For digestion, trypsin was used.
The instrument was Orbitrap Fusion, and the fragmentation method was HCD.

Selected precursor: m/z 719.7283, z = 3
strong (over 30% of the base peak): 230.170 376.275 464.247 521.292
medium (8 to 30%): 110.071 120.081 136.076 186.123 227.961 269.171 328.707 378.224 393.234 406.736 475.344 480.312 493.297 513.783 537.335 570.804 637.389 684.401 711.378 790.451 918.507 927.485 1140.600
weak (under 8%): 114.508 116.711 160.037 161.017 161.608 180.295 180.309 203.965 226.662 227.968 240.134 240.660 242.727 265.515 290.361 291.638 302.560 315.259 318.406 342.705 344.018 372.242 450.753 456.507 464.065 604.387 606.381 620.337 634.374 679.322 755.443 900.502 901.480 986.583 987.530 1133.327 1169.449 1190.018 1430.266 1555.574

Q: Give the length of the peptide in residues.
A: A total of 16 residues.

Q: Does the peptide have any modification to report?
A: Yes - a TMT 6/10/11-plex tag on the N-terminus and a TMT 6/10/11-plex tag on K16.

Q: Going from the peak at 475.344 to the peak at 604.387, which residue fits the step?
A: Gap of 129.043 observed, consistent with residue mass 129.043 for glutamate (E).

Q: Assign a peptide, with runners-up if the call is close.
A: (+229.16)-LHGFAGDVNVQGEEVK(+229.16) [very strong, 99%]

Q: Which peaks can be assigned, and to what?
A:
* 110.07 = Imm-H
* 120.08 = Imm-F
* 230.17 = tag ion
* 240.66 = b2^2+
* 269.17 = b3^2+
* 315.26 = a1
* 342.71 = b4^2+
* 376.28 = y1
* 378.22 = b5^2+
* 406.74 = b6^2+
* 450.75 = y6-H2O^2+
* 464.25 = b7^2+
* 475.34 = y2
* 480.31 = b2
* 513.78 = b8^2+
* 537.34 = b3
* 570.80 = b9^2+
* 604.39 = y3
* 620.34 = b10^2+
* 684.40 = b4
* 755.44 = b5
* 790.45 = y5
* 900.50 = y6-H2O
* 901.48 = y6-NH3
* 918.51 = y6
* 927.49 = b7
* 1140.60 = b9

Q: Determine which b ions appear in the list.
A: b2, b3, b4, b5, b6, b7, b8, b9 and b10.

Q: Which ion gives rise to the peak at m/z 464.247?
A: Peak m/z 464.247 -> b7^2+: the first 7 residues (LHGFAGD), charge 2+.

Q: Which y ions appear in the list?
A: y1, y2, y3, y5 and y6.